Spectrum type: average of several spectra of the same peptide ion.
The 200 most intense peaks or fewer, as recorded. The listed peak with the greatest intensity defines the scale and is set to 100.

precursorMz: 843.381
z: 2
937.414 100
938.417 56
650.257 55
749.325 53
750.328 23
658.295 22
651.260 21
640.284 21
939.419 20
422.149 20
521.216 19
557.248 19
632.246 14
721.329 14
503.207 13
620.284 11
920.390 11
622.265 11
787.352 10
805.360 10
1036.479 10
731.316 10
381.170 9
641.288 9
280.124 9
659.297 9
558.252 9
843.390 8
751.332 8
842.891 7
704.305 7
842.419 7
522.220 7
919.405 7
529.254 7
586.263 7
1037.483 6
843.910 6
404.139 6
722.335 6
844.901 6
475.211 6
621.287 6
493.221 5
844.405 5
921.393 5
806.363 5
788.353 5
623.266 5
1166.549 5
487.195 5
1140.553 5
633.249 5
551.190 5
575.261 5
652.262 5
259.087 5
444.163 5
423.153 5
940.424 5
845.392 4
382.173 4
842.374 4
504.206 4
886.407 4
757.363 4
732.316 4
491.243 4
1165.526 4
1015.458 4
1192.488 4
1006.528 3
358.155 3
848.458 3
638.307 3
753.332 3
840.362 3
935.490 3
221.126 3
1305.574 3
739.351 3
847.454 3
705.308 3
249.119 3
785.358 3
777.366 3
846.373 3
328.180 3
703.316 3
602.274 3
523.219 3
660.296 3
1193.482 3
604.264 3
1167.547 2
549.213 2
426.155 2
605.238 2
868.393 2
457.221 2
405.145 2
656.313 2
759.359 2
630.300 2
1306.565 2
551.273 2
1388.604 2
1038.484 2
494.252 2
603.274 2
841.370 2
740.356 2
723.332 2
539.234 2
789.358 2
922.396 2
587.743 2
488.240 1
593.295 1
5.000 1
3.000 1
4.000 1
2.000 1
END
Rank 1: EEYVEVPSDSGITFN
Probability: 0.99
Calculated mass: 1684.7468 Da
Matched intensity: 70%
Backbone bonds with an ion: 12 of 14
Source protein: 2,3-bisphosphoglycerate-independent phosphoglycerate mutase (P30792)
Position in protein: 382-396
Residues whose order the peaks leave open: F14-N15
Ions assigned:
| m/z | ion |
|---|---|
| 221.126 | internal-TF-CO |
| 249.119 | internal-TF |
| 259.087 | b2 |
| 280.124 | y2 |
| 328.180 | internal-VEV |
| 381.170 | y3 |
| 382.173 | y3 iso1 |
| 404.139 | b3-H2O |
| 405.145 | b3-H2O iso1 |
| 422.149 | b3 |
| 423.153 | b3 iso1 |
| 444.163 | internal-PSDSG |
| 491.243 | internal-YVEV |
| 493.221 | a4 |
| 494.252 | y4 |
| 503.207 | b4-H2O |
| 504.206 | b4-H2O iso1 |
| 521.216 | b4 |
| 522.220 | b4 iso1 |
| 523.219 | b4 iso2 |
| 551.273 | y5 |
| 557.248 | internal-PSDSGI |
| 558.252 | internal-PSDSGI iso1 |
| 622.265 | a5 |
| 623.266 | a5 iso1 |
| 632.246 | b5-H2O |
| 633.249 | b5-H2O iso1 |
| 638.307 | y6 |
| 650.257 | b5 |
| 651.260 | b5 iso1 |
| 652.262 | b5 iso2 |
| 721.329 | a6 |
| 722.335 | a6 iso1 |
| 723.332 | a6 iso2 |
| 731.316 | b6-H2O |
| 732.316 | b6-H2O iso1 |
| 749.325 | b6 |
| 750.328 | b6 iso1 |
| 751.332 | b6 iso2 |
| 753.332 | y7 |
| 840.362 | y8 |
| 841.370 | y8 iso1 |
| 846.373 | b7 |
| 919.405 | y9-H2O |
| 920.390 | y9-NH3 |
| 921.393 | y9-NH3 iso1 |
| 922.396 | y9-NH3 iso2 |
| 937.414 | y9 |
| 938.417 | y9 iso1 |
| 939.419 | y9 iso2 |
| 940.424 | y9 iso3 |
| 1036.479 | y10 |
| 1037.483 | y10 iso1 |
| 1038.484 | y10 iso2 |
| 1165.526 | y11 |
| 1166.549 | y11 iso1 |
| 1167.547 | y11 iso2 |
| 1192.488 | b11 |
| 1193.482 | b11 iso1 |
| 1305.574 | b12 |
| 1306.565 | b12 iso1 |
| 1388.604 | b13-H2O |

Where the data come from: Organism: Zea mays. Fragmented by CID.